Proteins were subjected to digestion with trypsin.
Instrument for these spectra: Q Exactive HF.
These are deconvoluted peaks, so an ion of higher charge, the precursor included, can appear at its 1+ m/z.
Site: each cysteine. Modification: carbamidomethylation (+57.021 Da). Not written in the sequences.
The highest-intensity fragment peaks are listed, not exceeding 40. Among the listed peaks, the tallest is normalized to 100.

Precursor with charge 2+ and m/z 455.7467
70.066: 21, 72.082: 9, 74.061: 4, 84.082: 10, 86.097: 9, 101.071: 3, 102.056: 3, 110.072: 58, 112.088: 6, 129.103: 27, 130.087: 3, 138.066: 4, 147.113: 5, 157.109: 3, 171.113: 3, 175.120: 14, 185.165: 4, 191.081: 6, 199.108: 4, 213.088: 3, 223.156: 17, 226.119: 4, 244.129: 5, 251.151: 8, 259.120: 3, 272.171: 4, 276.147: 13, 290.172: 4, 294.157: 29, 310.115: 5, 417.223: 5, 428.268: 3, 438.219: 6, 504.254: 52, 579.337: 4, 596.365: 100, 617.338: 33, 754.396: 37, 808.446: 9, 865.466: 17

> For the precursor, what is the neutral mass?
Applying (m/z − 1.00728) × 2 yields 909.479 Da.

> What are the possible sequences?
1. GVHISGGQR, 0.99

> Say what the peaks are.
H immonium = 110.072; y5 = 504.254; y7 = 754.396; y6 = 617.338; b3 = 294.157; a2 = 129.103; int HI-CO = 223.156; y1 = 175.120; b6(2+) = 276.147; V immonium = 72.082; L/I immonium = 86.097; int HI = 251.151; R-NH3 immonium = 112.088; y4 = 417.223; Q immonium = 101.071; y1-H2O = 157.109

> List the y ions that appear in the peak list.
y1, y4, y5, y6 and y7.

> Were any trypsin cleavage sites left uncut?
Count: 0.